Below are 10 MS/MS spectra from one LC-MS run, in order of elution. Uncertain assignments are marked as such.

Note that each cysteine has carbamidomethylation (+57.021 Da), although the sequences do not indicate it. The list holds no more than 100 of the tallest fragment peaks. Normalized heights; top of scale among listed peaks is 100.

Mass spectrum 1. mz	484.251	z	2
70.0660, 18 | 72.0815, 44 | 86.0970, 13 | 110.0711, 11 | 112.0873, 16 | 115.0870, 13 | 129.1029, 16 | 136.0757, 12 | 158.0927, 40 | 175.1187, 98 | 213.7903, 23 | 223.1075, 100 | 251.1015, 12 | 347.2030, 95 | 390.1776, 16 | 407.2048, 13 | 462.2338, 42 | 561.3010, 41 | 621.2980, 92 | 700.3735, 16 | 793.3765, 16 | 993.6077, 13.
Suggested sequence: SHPAIDATR
Reliability: tentative
Alternative assignments: n/a
Labelled peaks: 223.1075 = y4-NH3++ | 175.1187 = y1 | 347.2030 = y3 | 621.2980 = b6 | 462.2338 = y4 | 158.0927 = y1-NH3 | 70.0660 = immonium P | 112.0873 = immonium R-NH3 | 793.3765 = b8 | 86.0970 = immonium L/I | 110.0711 = immonium H

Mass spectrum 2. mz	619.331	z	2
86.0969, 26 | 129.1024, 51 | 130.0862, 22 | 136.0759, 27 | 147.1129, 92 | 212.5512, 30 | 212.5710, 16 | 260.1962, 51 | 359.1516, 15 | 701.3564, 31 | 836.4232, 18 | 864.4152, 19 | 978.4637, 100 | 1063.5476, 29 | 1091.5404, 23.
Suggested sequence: SRDAVATYNLK
Reliability: fairly confident
Alternative assignments: n/a
Labelled peaks: 978.4637 = b9 | 147.1129 = y1 | 129.1024 = y1-H2O | 260.1962 = y2 | 701.3564 = b7 | 1063.5476 = a10 | 136.0759 = immonium Y | 86.0969 = immonium L/I | 1091.5404 = b10 | 130.0862 = y1-NH3 | 864.4152 = b8 | 836.4232 = a8

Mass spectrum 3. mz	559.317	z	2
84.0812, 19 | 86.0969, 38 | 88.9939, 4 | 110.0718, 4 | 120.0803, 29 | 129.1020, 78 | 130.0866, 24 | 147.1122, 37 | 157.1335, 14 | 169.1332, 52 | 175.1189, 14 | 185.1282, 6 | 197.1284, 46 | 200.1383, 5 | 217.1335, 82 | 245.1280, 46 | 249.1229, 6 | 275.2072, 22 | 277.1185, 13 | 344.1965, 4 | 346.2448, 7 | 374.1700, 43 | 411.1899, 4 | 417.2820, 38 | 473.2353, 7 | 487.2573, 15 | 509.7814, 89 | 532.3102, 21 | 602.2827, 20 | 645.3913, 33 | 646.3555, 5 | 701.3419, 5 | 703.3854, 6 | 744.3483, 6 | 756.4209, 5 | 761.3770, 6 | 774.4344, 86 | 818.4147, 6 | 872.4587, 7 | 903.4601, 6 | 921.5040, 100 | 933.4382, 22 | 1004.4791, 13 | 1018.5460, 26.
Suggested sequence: VPFEIDAAKK
Reliability: confident
Alternative assignments: n/a
Labelled peaks: 921.5040 = y8 | 509.7814 = y9++ | 774.4344 = y7 | 217.1335 = int PF-CO | 129.1020 = y1-H2O | 169.1332 = a2 | 197.1284 = b2 | 245.1280 = int PF | 374.1700 = int PFE | 417.2820 = y4 | 86.0969 = immonium L/I | 147.1122 = y1 | 645.3913 = y6 | 120.0803 = immonium F | 1018.5460 = y9 | 130.0866 = y1-NH3 | 275.2072 = y2 | 532.3102 = y5 | 602.2827 = int PFEID | 84.0812 = immonium K-NH3 | 487.2573 = int PFEI | 277.1185 = int FE | 346.2448 = y3 | 473.2353 = b4 | 249.1229 = int FE-CO | 200.1383 = int AK | 756.4209 = y7-H2O | 344.1965 = b3

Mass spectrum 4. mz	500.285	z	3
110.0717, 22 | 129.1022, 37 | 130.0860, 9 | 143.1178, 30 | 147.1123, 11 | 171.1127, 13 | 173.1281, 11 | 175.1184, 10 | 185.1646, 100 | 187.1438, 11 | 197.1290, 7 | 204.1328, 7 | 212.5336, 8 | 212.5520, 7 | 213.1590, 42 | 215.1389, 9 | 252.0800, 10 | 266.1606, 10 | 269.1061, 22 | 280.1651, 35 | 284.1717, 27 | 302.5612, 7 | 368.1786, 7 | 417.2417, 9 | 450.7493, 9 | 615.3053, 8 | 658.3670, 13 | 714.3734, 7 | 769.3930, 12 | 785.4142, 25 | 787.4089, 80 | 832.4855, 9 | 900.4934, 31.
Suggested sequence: MHVLSVSSLKGGVGK
Reliability: fairly confident
Alternative assignments: n/a
Labelled peaks: 129.1022 = y1-H2O | 110.0717 = immonium H | 269.1061 = b2 | 147.1123 = y1 | 832.4855 = y9 | 417.2417 = y5 | 130.0860 = y1-NH3 | 204.1328 = y2 | 368.1786 = b3

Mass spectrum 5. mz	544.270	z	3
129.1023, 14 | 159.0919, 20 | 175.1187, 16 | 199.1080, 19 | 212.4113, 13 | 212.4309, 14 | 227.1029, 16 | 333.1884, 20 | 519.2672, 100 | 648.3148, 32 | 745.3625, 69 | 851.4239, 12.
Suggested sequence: QGWKVEGTPEWASR
Reliability: fairly confident
Alternative assignments: n/a
Labelled peaks: 519.2672 = y4 | 745.3625 = y6 | 648.3148 = y5 | 333.1884 = y3 | 159.0919 = immonium W | 199.1080 = int TP | 227.1029 = int PE | 175.1187 = y1

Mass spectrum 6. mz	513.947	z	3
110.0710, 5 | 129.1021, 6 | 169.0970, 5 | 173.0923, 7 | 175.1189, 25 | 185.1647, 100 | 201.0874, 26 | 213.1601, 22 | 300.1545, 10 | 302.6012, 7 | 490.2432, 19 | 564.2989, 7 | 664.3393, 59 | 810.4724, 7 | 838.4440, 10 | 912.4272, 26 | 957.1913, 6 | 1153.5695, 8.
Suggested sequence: VIAEVVPARDWER
Reliability: fairly confident
Alternative assignments: n/a
Labelled peaks: 185.1647 = a2 | 664.3393 = y11++ | 912.4272 = y7-NH3 | 201.0874 = int AE | 175.1189 = y1 | 213.1601 = b2 | 490.2432 = y3 | 300.1545 = int AEV | 564.2989 = y9++ | 173.0923 = int AE-CO | 169.0970 = int PA

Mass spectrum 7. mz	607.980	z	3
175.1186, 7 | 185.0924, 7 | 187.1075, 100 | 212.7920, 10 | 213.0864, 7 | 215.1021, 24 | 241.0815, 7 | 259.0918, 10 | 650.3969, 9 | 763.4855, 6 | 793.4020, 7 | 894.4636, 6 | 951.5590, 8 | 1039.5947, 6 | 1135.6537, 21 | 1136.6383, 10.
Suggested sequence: DVEEVDPSSTLALYKR
Reliability: fairly confident
Alternative assignments: n/a
Labelled peaks: 187.1075 = a2 | 215.1021 = b2 | 1135.6537 = y10 | 259.0918 = int EE | 650.3969 = y5 | 951.5590 = y8 | 213.0864 = int DP | 175.1186 = y1 | 185.0924 = int PS | 241.0815 = int EE-H2O | 763.4855 = y6

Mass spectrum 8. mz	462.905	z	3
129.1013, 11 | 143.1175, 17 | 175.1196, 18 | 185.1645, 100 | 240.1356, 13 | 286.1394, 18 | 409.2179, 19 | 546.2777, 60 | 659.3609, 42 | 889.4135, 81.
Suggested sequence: VLDGIDDIHFSR
Reliability: fairly confident
Alternative assignments: n/a
Labelled peaks: 185.1645 = a2 | 889.4135 = y7 | 546.2777 = y4 | 659.3609 = y5 | 409.2179 = y3 | 175.1196 = y1 | 286.1394 = int LDG

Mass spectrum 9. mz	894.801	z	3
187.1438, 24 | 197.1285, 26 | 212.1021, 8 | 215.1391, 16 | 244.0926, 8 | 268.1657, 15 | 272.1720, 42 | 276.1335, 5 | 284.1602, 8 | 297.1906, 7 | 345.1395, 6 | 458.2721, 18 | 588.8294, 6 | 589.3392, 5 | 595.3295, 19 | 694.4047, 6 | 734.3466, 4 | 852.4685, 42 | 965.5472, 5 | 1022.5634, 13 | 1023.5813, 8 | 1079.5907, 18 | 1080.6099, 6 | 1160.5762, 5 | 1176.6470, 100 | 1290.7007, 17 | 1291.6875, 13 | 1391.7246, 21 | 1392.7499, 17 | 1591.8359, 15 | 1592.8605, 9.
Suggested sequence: LTAGDFQGTTVSLTNPGGIGTVHSVPR
Reliability: confident
Alternative assignments: n/a
Labelled peaks: 1176.6470 = y12 | 852.4685 = y8 | 272.1720 = y2 | 197.1285 = b2-H2O | 187.1438 = a2 | 1391.7246 = y14 | 595.3295 = y5 | 458.2721 = y4 | 1079.5907 = y11 | 1290.7007 = y13 | 215.1391 = b2 | 1591.8359 = y16 | 268.1657 = b3-H2O | 1022.5634 = y10 | 284.1602 = int SVP | 212.1021 = int NP | 244.0926 = int AGD | 588.8294 = y12++ | 345.1395 = int TAGD | 694.4047 = y6 | 276.1335 = int FQ | 965.5472 = y9 | 1160.5762 = b12-H2O

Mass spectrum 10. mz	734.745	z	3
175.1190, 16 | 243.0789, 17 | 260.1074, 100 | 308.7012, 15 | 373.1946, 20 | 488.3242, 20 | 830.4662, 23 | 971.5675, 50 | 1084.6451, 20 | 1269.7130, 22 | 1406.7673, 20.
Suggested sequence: MQLAVPGVHNAINAAGAVTVLR
Reliability: fairly confident
Alternative assignments: n/a
Labelled peaks: 260.1074 = b2 | 971.5675 = y10 | 830.4662 = y17++ | 1269.7130 = y13 | 488.3242 = y4 | 1084.6451 = y11 | 373.1946 = b3 | 1406.7673 = y14 | 243.0789 = b2-NH3 | 175.1190 = y1

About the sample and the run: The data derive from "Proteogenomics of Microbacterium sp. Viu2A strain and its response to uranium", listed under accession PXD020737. The sample was prepared from Microbacterium sp. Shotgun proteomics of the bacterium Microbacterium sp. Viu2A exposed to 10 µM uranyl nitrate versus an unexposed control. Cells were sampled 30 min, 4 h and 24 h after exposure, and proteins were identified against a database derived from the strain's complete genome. Sample conditions: strain: Viu2A. The protease used was trypsin. The instrument was Q Exactive HF.